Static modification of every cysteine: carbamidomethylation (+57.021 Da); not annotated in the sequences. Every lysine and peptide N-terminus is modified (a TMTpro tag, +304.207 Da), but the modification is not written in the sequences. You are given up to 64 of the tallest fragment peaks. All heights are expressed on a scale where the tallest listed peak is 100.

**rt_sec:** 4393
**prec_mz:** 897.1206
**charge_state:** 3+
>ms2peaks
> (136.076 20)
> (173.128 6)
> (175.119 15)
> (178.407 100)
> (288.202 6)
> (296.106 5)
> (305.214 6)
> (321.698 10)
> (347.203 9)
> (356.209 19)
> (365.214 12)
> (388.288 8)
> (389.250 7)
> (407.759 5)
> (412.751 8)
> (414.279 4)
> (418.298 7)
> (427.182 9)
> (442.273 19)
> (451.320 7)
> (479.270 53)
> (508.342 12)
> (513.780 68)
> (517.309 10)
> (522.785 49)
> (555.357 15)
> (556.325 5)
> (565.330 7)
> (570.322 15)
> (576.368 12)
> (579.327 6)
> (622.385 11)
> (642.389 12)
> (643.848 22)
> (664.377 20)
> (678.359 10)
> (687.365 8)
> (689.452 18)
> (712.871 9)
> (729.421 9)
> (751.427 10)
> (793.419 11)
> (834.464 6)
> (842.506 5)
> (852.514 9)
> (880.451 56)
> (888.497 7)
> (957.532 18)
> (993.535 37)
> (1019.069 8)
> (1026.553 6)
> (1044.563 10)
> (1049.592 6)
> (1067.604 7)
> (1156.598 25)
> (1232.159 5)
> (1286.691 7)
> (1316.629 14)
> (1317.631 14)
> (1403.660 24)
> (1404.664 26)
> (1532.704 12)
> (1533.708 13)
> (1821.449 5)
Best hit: HLSSLDSLESCYLSEFQTIR (99%)
PTMs: only the fixed ones | Elemental formula: C111[13C]7H186N28[15N]2O39S | Calculated mass: 2688.3390 Da | Error: +0.4 ppm | From protein: Pericentrin (PCNT, O95613) | Precursor neutral mass: 2688.340 Da
Ion assignments:
mz,ion
175.119,y1 +R
288.202,y2 +I
389.250,y3 +T
517.309,y4 +Q
664.377,y5 +F
793.419,y6 +E
880.451,y7 +S
993.535,y8 +L
1156.598,y9 +Y
1316.629,y10 +C
1403.660,y11 +S
1532.704,y12 +E
442.273,b1 +H
555.357,b2 +L
642.389,b3 +S
321.698,b3++
729.421,b4 +S
365.214,b4++
842.506,b5 +L
957.532,b6 +D
479.270,b6++
1044.563,b7 +S
522.785,b7++
579.327,b8++ +L
1286.691,b9 +E
643.848,b9++
687.365,b10++ +S
356.209,b4-H2O++
412.751,b5-H2O++
1026.553,b7-H2O
513.780,b7-H2O++
570.322,b8-H2O++
678.359,b10-H2O++
414.279,a1
136.076,Y immonium
305.214,whole tag
1317.631,y10 M+1
1404.664,y11 M+1
1533.708,y12 M+1

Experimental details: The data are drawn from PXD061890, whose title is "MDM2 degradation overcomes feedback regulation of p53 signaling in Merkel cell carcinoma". This sample is of Homo sapiens origin. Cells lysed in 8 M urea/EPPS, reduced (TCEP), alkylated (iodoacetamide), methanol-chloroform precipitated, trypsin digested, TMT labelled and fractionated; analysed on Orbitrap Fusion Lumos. Cleaved with trypsin. The instrument was Orbitrap Fusion Lumos, and the fragmentation method was HCD.